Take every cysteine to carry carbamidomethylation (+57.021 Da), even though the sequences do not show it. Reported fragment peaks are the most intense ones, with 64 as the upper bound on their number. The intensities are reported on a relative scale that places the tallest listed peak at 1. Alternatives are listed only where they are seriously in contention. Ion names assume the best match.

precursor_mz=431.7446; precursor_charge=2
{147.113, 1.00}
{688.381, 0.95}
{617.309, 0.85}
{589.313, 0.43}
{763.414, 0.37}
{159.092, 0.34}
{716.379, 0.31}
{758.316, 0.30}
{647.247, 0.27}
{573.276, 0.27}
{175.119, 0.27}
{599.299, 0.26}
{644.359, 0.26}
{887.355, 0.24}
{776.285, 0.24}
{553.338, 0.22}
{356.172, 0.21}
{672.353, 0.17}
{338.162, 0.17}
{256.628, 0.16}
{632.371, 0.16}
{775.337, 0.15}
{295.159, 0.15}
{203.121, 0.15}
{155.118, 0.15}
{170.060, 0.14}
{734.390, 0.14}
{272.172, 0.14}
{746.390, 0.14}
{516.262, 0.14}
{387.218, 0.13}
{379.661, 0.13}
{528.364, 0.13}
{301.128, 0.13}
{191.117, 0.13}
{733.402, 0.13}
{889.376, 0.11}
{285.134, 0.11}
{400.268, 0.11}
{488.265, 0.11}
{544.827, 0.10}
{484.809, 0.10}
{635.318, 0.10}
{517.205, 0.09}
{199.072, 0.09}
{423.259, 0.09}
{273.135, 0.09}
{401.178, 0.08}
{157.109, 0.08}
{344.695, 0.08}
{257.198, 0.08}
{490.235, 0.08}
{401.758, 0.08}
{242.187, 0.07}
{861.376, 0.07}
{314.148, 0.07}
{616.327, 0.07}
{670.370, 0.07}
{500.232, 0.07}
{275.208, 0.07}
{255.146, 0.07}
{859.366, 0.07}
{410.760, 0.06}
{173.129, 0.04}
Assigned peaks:
* 147.11 = y1
* 688.38 = a6
* 617.31 = b5
* 589.31 = a5
* 763.41 = y6
* 716.38 = b6
* 599.30 = b5-H2O
* 632.37 = y5
* 203.12 = a2
* 746.39 = y6-NH3
* 516.26 = b4
* 387.22 = b3
* 488.27 = a4
Best hit: VMRETVK [0.99]
Modifications: none
Chemical formula: C36H67N11O11S
Bonds covered: 6 of 6
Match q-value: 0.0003
Order not fixed by the main ion series: none

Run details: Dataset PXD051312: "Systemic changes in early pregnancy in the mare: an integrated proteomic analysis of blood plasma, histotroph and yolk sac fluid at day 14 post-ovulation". organism=Equus caballus. Cleaved with trypsin. Fragmentation | HCD.